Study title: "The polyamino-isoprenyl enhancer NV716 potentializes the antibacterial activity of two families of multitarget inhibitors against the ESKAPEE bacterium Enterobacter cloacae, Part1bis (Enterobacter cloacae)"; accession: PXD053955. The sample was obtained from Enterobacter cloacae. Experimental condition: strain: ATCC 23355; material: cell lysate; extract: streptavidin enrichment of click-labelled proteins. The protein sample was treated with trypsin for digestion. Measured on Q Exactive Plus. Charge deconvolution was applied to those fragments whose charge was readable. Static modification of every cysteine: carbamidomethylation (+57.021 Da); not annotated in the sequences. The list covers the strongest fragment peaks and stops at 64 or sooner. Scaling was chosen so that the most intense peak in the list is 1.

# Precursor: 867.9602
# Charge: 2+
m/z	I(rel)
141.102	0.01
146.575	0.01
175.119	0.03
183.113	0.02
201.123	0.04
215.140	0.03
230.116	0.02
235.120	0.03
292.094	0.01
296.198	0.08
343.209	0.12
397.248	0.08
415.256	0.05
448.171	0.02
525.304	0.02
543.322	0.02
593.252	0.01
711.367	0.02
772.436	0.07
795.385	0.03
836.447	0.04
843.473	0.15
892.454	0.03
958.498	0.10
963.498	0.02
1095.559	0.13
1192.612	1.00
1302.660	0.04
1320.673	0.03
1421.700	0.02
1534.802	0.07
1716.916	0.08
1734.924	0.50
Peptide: VTLTQPHDAGATTVPAR
Probability correct: 0.99
Modifications: none
Formula: C74H123N23O25
Calculated monoisotopic mass: 1733.9060 Da
Error: -0.1 ppm
Fragment annotation: 175.12 y1, 343.21 y3, 772.44 y8, 843.47 y9, 958.50 y10, 1095.56 y11, 1320.67 y13, 1421.70 y14, 711.37 y14^2+, 1534.80 y15, 201.12 b2, 415.26 b4, 543.32 b5, 892.45 b8, 963.50 b9, 1192.61 b12, 1302.66 y13-18, 183.11 b2-18, 296.20 b3-18, 397.25 b4-18, 525.30 b5-18, 1734.92 prec, 215.14 int. TL, 230.12 int. TQ, 235.12 int. PH